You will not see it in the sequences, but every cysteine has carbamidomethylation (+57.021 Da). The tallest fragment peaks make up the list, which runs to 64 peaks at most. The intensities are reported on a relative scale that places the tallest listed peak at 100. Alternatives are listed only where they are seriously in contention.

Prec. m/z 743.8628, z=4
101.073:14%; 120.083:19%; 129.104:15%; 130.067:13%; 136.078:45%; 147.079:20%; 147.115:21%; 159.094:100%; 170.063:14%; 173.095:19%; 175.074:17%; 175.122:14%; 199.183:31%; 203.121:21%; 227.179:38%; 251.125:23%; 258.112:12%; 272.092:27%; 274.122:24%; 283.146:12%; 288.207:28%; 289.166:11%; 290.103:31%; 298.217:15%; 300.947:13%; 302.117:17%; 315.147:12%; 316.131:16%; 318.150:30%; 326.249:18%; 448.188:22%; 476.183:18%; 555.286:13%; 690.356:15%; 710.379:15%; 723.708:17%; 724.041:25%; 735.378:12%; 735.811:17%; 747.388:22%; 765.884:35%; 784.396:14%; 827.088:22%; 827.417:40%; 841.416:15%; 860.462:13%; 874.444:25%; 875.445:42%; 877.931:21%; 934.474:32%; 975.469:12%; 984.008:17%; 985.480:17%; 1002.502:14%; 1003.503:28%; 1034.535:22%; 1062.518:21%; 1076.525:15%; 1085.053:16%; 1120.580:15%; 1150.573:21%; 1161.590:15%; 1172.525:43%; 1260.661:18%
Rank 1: SSDWQEATTVLSHPQGLAQCHDYLTK - probable, 90%
PTMs: only the fixed ones | Elemental formula: C128H194N36O44S | Explained intensity: 40% | Bond coverage: 11 of 25 | Source protein: Prephenate dehydratase (pheA, A0A1D2L6V8) | Species: Brochothrix thermosphacta | Residues whose order the peaks leave open: Q5-E6, S12-H13, P14-T25
Peak labels: 159.094 = imm. W; 136.078 = imm. Y; 765.884 = y13^2+; 934.474 = y16^2+; 290.103 = b3; 272.092 = b3-H2O; 724.041 = y19^3+ isotope; 1034.535 = y18^2+; 448.188 = a4; 747.388 = y20^3+; 877.931 = y15^2+; 147.115 = y1; 147.079 = a2; 476.183 = b4; 723.708 = y19^3+; 984.008 = y17^2+; 175.074 = b2; 1085.053 = y19^2+; 1120.580 = y20^2+; 129.104 = y1-H2O; 101.073 = imm. Q; 283.146 = int PQG

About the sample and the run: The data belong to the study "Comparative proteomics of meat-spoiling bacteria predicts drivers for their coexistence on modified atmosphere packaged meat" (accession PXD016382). Sample details: material: bacterial cells; medium: meat simulation medium; time: exponential growth phase. The protease used was trypsin. Spectra were acquired by HCD fragmentation; the instrument was Q Exactive HF-X.